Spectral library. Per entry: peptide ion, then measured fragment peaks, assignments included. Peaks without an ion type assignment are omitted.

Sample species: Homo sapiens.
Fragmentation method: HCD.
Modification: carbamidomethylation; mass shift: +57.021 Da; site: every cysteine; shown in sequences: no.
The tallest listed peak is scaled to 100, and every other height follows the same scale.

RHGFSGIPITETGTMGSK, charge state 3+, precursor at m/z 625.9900
110.072 8 immonium H
120.082 14 immonium F
129.103 7 y1-H2O
130.087 3 y1-NH3
147.114 3 y1
183.150 65 int. IP-CO
211.146 18 int. IP
268.167 4 int. GIP
277.145 4 b2-NH3
291.169 14 y3
422.210 12 y4
523.257 6 y5
580.281 8 y6
614.324 5 a6
642.315 69 b6
681.327 33 y7
727.406 100 a7
755.402 98 b7
810.376 16 y8
911.422 63 y9
937.549 6 a9
965.534 6 b9
1024.502 4 y10
1121.557 17 y11
Conf.: high

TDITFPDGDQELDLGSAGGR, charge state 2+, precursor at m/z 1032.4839
120.081 3 immonium F
189.087 2 a2
197.128 3 int. IT-H2O
213.087 2 int. PD
215.140 3 int. IT
217.082 16 b2
221.129 11 int. TF-CO
231.112 8 int. TF-H2O
249.123 4 int. TF
289.161 7 y3
302.170 3 a3
312.156 8 b3-H2O
330.166 14 b3
360.198 3 y4
385.135 7 int. PDGD
413.203 41 b4-H2O
431.214 20 b4
504.252 22 y6
543.264 2 y11-NH3++
550.288 3 a5
560.270 18 b5-H2O
578.283 9 b5
617.337 31 y7
732.366 18 y8
735.334 2 y15-NH3++
743.842 47 y15++
808.873 2 y16-NH3++
817.377 19 y16++
845.446 10 y9
974.501 8 y10
1085.526 4 y11-NH3
1102.550 13 y11
1274.596 22 y13
1468.662 4 y15-H2O
1486.679 100 y15
1633.760 8 y16
Conf.: high